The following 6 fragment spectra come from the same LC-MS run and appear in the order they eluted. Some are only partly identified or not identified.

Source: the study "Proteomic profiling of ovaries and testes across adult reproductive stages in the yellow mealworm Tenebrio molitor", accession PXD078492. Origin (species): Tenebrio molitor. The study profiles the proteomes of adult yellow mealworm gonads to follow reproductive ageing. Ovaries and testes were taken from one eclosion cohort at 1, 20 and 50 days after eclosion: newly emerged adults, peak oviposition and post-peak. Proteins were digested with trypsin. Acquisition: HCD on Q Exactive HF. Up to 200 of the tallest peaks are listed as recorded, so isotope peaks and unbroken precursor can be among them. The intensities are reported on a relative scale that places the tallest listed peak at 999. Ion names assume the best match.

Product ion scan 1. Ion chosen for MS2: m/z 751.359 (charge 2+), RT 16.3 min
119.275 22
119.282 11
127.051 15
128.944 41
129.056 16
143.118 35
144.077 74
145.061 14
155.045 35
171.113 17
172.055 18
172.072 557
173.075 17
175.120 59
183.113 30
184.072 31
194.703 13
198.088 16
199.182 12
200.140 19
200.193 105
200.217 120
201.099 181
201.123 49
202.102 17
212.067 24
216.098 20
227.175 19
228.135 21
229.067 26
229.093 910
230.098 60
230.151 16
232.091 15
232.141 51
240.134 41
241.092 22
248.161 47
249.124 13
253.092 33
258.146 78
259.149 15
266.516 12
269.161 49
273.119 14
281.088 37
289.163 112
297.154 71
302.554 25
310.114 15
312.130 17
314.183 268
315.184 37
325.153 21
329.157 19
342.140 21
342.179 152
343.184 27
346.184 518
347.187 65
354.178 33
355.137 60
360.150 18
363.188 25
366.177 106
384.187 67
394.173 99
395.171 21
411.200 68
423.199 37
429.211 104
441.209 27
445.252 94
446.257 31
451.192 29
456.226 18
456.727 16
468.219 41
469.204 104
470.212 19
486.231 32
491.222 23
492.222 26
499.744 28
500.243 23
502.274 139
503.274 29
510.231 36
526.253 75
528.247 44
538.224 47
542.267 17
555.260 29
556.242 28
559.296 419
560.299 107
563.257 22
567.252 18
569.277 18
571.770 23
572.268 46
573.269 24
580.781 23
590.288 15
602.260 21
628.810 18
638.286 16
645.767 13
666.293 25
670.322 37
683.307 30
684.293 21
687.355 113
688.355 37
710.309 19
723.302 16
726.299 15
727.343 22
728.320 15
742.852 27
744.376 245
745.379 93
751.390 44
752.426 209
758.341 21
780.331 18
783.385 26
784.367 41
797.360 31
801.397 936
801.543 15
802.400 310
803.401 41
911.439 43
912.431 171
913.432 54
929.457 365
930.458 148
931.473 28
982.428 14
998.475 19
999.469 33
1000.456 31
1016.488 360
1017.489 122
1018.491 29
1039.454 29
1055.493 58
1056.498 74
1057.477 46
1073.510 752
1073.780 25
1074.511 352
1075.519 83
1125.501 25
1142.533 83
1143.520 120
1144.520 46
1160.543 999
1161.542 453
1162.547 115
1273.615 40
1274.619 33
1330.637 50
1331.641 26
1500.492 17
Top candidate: none found

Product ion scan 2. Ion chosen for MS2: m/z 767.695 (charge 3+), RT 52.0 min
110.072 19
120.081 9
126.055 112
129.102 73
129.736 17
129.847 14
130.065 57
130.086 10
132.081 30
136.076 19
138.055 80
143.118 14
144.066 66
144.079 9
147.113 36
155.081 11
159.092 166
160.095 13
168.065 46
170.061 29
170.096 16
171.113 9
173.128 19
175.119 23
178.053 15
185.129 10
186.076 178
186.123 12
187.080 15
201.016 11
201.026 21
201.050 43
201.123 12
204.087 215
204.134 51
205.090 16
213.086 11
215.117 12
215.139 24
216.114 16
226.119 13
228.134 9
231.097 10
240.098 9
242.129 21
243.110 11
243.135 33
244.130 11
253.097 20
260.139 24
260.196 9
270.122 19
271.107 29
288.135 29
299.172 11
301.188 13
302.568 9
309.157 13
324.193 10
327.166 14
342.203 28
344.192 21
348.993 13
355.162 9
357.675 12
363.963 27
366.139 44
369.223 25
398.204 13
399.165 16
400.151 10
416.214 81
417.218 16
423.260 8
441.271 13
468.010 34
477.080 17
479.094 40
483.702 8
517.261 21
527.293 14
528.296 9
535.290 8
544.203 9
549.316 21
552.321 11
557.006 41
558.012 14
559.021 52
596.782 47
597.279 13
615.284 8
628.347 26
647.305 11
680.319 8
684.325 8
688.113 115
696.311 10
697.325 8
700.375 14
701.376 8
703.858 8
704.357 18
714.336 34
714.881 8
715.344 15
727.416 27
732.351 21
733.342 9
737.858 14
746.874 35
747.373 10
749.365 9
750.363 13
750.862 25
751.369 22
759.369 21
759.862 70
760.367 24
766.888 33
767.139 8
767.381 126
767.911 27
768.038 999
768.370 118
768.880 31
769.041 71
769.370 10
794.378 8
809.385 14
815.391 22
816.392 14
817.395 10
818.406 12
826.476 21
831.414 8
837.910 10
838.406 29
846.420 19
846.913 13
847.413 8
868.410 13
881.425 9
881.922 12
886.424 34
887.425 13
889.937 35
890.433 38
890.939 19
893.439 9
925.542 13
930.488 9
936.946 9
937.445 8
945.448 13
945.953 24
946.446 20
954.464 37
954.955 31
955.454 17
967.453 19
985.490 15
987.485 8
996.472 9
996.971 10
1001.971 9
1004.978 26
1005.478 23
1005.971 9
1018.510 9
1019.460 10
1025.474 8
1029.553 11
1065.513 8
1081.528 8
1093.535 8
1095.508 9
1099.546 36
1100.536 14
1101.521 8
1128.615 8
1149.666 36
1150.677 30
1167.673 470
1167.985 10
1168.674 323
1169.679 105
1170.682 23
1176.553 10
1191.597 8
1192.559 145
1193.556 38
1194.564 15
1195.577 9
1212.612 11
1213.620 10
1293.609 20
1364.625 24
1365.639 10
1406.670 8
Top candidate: no peptide assigned

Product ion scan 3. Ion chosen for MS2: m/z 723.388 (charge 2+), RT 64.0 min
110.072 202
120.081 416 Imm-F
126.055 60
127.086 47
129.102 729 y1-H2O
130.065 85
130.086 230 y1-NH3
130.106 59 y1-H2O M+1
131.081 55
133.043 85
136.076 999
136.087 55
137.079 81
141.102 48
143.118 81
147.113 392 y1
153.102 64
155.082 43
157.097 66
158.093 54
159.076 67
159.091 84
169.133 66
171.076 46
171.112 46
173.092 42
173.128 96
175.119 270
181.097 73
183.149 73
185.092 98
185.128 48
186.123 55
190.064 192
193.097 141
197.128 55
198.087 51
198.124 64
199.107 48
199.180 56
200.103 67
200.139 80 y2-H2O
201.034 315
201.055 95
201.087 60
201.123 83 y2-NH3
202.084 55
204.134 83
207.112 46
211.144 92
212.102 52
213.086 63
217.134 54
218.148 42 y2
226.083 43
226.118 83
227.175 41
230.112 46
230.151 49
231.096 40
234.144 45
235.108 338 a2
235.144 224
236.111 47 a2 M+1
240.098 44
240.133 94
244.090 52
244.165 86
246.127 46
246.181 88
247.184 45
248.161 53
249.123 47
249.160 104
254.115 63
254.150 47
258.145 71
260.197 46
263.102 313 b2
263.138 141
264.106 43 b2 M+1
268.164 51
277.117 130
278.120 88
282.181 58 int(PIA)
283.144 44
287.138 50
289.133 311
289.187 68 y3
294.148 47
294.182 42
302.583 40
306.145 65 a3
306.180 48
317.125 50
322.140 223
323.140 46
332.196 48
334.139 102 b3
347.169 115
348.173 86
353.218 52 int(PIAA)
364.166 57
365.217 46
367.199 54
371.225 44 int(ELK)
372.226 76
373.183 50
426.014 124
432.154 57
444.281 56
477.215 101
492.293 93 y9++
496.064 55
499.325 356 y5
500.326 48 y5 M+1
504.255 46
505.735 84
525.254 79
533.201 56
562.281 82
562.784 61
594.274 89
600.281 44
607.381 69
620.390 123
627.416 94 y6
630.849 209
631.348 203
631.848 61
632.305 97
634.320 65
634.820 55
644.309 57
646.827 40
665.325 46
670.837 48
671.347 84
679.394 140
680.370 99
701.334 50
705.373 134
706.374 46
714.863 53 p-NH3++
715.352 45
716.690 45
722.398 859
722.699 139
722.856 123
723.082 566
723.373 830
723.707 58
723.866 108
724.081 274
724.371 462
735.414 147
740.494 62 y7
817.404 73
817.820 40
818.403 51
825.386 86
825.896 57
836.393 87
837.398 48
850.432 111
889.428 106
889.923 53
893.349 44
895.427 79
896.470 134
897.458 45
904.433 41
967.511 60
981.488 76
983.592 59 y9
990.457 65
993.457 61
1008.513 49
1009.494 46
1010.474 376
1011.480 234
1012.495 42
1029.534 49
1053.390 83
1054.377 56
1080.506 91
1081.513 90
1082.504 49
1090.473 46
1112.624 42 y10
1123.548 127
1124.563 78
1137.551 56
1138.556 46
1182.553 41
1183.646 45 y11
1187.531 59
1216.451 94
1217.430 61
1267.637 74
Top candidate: DFAENELKPIAAK
Probability: 0.90
Mods: none; Taxon: Tenebrio molitor; Order not fixed by the main ion series: D1-F2, N5-E6, P9-I10

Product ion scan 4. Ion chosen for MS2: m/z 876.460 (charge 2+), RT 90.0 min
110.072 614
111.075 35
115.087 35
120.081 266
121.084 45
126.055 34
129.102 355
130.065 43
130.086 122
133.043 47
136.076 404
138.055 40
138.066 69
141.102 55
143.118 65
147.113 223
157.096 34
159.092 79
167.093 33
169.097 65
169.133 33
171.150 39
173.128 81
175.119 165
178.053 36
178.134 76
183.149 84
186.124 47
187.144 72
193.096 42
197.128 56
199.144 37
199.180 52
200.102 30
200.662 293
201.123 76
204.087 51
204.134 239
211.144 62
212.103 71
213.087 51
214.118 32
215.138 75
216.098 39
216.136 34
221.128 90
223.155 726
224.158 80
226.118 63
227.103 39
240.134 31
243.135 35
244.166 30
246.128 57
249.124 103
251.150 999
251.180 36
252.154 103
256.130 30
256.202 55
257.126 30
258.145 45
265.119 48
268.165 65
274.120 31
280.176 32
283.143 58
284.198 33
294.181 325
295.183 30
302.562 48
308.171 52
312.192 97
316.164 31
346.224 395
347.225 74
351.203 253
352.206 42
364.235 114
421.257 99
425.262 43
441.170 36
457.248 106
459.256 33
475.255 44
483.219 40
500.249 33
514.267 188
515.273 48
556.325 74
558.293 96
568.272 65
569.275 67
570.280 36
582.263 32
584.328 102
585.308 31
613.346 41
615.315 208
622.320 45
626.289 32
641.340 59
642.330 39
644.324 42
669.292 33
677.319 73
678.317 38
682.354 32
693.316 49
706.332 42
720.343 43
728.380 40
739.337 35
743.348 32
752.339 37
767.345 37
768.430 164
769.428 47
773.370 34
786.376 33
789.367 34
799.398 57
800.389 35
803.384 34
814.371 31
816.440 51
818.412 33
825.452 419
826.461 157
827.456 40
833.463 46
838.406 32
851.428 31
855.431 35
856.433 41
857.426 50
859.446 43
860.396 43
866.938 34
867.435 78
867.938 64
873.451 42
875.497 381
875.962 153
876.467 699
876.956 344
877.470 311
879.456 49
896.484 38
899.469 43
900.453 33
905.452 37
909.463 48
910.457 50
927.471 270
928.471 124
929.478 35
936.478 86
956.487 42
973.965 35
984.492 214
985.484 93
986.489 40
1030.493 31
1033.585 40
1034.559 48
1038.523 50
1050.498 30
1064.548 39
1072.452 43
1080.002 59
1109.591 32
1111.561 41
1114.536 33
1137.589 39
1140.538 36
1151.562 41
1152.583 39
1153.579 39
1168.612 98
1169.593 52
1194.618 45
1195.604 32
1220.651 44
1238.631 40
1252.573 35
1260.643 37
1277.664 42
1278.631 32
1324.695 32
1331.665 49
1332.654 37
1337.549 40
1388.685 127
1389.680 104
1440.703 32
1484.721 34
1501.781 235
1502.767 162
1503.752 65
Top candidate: no peptide assigned

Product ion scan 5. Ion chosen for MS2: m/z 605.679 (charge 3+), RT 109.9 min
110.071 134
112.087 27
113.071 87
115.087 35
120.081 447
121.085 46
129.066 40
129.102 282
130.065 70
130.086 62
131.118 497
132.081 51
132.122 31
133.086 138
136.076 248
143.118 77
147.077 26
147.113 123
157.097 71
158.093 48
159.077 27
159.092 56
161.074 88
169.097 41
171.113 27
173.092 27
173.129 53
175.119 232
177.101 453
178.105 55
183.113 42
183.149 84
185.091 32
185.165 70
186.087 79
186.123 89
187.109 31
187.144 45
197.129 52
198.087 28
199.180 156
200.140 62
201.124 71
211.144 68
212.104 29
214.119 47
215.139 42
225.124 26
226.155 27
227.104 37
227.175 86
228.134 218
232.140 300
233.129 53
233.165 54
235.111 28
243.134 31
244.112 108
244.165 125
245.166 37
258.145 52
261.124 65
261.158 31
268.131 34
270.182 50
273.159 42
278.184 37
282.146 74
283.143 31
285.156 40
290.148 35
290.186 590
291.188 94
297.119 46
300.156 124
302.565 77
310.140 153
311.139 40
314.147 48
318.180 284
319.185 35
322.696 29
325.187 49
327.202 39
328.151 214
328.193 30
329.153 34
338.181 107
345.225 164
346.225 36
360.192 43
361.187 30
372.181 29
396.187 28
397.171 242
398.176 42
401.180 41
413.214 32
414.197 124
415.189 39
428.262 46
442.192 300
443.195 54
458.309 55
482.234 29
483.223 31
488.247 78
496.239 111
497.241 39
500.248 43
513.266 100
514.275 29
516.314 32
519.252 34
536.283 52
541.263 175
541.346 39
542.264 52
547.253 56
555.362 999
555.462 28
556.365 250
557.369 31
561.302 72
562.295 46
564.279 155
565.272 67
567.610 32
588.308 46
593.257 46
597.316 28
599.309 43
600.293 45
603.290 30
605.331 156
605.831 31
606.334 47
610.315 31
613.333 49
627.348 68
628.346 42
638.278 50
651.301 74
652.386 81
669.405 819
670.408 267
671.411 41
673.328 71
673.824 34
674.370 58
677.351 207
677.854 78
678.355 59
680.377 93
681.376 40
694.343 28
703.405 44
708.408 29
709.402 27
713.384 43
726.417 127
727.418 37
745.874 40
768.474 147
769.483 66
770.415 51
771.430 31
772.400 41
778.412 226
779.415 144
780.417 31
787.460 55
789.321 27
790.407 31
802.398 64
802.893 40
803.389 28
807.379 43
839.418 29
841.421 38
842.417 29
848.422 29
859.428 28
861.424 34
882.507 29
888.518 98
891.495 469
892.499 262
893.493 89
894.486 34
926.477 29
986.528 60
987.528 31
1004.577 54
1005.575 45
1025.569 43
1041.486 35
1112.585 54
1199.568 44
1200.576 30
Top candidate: unknown

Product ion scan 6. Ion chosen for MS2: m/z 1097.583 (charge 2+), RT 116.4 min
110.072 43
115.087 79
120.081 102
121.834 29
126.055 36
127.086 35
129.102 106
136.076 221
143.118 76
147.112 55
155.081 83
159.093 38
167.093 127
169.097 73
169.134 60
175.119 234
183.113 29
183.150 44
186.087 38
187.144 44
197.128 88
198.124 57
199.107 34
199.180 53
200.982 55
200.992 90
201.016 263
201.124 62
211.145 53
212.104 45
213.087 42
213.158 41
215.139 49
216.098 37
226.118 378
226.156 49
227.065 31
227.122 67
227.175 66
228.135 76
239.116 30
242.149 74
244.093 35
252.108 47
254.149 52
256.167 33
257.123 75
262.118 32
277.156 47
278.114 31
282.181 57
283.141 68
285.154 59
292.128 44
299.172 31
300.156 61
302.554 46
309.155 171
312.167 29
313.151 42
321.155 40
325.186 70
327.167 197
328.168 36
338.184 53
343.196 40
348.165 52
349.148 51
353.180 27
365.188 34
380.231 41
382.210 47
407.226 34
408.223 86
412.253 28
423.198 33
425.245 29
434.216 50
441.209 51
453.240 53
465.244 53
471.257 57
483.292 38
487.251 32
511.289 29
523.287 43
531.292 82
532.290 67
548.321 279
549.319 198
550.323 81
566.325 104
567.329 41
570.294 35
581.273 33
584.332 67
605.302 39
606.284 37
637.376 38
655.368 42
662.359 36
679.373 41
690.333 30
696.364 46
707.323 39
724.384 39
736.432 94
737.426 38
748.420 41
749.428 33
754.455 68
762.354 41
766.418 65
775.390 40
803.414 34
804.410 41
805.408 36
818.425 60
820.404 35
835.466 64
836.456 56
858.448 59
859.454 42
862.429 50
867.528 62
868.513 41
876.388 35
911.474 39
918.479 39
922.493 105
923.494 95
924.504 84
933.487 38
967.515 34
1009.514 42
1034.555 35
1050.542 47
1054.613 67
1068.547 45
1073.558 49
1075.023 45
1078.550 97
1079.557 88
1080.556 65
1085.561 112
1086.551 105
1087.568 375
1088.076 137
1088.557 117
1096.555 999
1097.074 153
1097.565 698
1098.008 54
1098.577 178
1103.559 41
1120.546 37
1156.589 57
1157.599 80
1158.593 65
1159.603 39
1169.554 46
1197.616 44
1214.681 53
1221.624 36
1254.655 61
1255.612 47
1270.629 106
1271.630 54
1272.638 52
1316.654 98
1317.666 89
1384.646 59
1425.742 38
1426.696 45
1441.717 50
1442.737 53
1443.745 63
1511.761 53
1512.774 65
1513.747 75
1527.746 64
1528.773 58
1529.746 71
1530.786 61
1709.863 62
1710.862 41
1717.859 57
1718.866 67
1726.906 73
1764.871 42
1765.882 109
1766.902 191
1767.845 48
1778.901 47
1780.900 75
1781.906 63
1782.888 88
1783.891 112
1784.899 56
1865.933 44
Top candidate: no confident match